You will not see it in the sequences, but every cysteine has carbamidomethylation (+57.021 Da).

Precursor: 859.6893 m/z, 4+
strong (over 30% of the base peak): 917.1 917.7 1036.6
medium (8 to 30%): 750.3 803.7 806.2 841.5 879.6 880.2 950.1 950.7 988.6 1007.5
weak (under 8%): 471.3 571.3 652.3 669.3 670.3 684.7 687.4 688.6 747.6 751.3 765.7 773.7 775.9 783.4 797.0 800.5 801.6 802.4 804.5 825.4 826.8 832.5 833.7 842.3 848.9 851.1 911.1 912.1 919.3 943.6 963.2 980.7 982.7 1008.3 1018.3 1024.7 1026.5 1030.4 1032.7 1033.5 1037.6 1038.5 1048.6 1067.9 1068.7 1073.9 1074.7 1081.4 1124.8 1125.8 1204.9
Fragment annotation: 1026.5 [y18++]; 1124.8 [y20++ +PV]; 750.3 [y20+++]; 1204.9 [y21++ +C]; 803.7 [y21+++]; 841.5 [y22+++ +L]; 879.6 [y23+++ +D]; 988.6 [y26+++ +NVI]; 1007.5 [y27+++ +G]; 1036.6 [y28+++ +S]; 687.4 [b7]; 571.3 [b6-NH3]; 669.3 [b7-H2O]; 783.4 [b8-NH3]; 917.1 [b26+++ or y24+++]
Proposed peptide: SELSGNVIDLCPVGALTSKPYAFTARPWETR
Est. probability: 0.90
Calculated monoisotopic mass: 3434.7293 Da
Precursor error: -0.3 ppm
Intensity explained: 39%
Backbone bonds with an ion: 9 of 30
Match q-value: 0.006
Observed mass: 3434.728 Da

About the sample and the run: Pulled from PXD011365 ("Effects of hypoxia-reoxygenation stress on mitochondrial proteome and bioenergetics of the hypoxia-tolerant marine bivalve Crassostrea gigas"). Origin (species): Magallana gigas. Sample conditions: material: gill mitochondria; extract: phosphoprotein-enriched mitochondrial proteins. Enzymatic digestion was performed using trypsin. The fragment scans are low resolution (about ±0.5 m/z).